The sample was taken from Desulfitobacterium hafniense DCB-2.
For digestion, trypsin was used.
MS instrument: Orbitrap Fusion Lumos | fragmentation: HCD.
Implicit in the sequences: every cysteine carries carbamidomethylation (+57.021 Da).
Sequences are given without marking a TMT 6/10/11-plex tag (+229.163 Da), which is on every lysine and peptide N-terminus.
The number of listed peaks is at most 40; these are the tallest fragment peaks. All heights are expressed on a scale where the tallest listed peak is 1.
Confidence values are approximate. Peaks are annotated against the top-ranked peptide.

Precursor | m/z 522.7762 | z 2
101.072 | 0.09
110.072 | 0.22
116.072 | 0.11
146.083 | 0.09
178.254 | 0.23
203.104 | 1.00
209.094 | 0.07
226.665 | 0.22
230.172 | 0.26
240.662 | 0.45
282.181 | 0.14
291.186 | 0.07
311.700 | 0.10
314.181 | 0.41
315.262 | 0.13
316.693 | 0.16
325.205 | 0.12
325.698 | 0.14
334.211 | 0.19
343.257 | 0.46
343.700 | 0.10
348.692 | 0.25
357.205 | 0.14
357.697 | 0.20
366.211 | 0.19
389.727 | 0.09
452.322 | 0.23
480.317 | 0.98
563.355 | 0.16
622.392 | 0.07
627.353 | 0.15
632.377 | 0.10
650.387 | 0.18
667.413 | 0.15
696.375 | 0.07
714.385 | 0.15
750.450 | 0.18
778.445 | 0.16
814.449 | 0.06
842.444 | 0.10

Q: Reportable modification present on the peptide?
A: Yes, namely oxidation on M3.

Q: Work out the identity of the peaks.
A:
203.104	y2 +PS
343.257	b1 +L
480.317	b2 +H
627.353	b3 +M[+15.9949]
714.385	b4 +S
357.697	b4++
842.444	b5 +Q
563.355	b3-CH4SO
650.387	b4-CH4SO
696.375	b4-H2O
348.692	b4-H2O++
778.445	b5-CH4SO
315.262	a1
452.322	a2
814.449	a5
101.072	Q immonium
110.072	H immonium
230.172	cleaved tag

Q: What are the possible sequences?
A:
* LHM[+15.9949]SQPS (prob. 0.98)

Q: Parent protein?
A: Transcriptional regulator, LysR family (Dhaf_0263, B8G0R2), residues 25 to 31.

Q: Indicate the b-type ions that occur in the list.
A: b1, b2, b3, b4 and b5.

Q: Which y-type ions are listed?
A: y2.